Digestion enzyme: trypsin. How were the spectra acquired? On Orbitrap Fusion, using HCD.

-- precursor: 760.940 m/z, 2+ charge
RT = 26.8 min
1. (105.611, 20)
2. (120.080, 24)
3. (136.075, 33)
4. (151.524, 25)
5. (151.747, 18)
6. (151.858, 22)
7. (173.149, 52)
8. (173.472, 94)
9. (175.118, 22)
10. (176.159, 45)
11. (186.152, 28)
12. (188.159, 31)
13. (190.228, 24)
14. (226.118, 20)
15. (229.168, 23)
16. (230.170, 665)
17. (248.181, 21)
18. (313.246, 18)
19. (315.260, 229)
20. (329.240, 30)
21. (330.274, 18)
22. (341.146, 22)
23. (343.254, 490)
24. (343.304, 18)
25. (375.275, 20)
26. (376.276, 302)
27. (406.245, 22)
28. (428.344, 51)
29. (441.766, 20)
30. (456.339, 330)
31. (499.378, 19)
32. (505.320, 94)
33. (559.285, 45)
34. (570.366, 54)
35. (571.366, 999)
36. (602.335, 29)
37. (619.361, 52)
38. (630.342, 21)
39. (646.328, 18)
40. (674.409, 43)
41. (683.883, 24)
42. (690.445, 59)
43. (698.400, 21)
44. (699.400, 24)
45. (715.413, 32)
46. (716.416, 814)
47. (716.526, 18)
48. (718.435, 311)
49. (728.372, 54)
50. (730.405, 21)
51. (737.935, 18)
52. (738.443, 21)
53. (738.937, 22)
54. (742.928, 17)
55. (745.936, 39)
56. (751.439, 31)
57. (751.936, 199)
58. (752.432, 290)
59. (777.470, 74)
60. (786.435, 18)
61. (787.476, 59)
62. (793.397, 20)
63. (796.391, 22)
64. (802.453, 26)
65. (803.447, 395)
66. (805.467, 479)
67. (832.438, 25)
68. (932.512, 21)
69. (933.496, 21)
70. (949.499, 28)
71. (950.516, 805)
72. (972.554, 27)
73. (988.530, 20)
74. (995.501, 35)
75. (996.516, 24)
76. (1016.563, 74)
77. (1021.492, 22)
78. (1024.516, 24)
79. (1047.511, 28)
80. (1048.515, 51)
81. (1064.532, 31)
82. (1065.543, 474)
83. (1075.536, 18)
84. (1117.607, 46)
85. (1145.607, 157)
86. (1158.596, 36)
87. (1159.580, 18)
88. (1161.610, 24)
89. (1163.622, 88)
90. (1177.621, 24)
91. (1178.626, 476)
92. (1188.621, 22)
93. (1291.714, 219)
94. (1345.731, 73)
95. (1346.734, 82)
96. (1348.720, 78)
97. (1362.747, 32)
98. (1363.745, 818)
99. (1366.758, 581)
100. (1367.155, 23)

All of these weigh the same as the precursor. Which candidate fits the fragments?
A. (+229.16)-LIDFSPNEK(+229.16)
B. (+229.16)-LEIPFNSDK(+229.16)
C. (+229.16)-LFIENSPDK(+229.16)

Answer: A
Matches among the b and y ions: 15 for A, 4 for B and 4 for C.

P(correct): 99%
Peaks accounted for: 120.08 -> F immonium, 230.17 -> cleaved tag, 315.26 -> a1, 341.15 -> int(PNE), 343.25 -> b1, 376.28 -> y1, 428.34 -> a2, 456.34 -> b2, 505.32 -> y2, 571.37 -> b3, 602.34 -> y3-NH3, 619.36 -> y3, 690.45 -> a4, 698.40 -> y4-H2O, 716.42 -> y4, 718.44 -> b4, 751.94 -> precursor-H2O++, 752.43 -> precursor-NH3++, 777.47 -> a5, 803.45 -> y5, 805.47 -> b5, 932.51 -> y6-H2O, 933.50 -> y6-NH3, 950.52 -> y6, 1016.56 -> b7, 1048.52 -> y7-NH3, 1065.54 -> y7, 1117.61 -> a8, 1145.61 -> b8, 1161.61 -> y8-NH3, 1178.63 -> y8